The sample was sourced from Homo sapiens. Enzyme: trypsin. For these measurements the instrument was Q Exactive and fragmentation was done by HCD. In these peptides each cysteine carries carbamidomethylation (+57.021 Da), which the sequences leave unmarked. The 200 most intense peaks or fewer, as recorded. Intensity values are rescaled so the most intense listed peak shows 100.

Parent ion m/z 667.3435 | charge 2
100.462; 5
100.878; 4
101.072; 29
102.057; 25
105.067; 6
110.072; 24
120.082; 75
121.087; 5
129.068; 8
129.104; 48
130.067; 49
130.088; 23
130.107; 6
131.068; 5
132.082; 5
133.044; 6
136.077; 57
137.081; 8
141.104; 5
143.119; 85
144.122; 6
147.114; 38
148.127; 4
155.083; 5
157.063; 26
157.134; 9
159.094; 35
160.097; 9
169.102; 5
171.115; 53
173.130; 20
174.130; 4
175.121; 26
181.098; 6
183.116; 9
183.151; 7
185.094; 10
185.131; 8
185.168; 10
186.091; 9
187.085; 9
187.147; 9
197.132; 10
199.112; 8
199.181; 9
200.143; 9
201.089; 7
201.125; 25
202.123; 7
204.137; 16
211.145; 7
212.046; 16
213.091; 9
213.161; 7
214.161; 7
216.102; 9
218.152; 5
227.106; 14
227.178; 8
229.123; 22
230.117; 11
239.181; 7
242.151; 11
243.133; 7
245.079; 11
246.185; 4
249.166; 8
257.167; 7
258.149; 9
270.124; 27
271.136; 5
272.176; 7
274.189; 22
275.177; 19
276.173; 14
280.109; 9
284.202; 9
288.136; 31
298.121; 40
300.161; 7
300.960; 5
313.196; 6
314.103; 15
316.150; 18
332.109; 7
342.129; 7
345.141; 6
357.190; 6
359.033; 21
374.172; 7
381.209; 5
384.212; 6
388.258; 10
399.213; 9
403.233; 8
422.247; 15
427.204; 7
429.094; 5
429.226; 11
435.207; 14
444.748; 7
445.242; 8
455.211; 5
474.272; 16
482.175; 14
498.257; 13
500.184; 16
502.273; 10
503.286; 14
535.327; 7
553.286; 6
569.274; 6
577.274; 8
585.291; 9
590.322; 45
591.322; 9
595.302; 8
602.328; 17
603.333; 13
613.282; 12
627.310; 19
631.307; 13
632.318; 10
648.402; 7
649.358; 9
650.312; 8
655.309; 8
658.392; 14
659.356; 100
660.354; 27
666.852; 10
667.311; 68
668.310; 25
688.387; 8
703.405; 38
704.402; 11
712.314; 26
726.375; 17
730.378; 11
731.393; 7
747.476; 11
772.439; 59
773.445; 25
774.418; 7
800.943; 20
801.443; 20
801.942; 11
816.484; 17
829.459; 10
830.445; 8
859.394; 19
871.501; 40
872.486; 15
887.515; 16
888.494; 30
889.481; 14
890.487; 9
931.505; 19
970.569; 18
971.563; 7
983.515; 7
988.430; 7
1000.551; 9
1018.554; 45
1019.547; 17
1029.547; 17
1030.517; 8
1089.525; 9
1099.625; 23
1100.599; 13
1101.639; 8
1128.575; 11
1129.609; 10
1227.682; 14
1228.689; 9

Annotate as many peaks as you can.
147.11,y1 +K
275.18,y2 +Q
388.26,y3 +L
503.29,y4 +D
590.32,y5 +S
703.41,y6 +L
816.48,y7 +L
931.51,y8 +D
1018.55,y9 +S
129.10,y1-H2O
130.09,y1-NH3
258.15,y2-NH3
1000.55,y9-H2O
298.12,b2-H2O
500.18,b4-H2O
102.06,a1
288.14,a2
101.07,imm Q
159.09,imm W
130.11,y1-H2O iso1
160.10,imm W iso1
591.32,y5 iso1
704.40,y6 iso1

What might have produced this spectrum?
EWSDLLSDLQK (confident, 99%)

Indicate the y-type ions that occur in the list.
y1, y2, y3, y4, y5, y6, y7, y8 and y9.

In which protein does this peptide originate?
ATP-dependent 6-phosphofructokinase, muscle type (PFKM, P08237), residues 131 to 141.

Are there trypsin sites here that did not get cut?
Count: 0.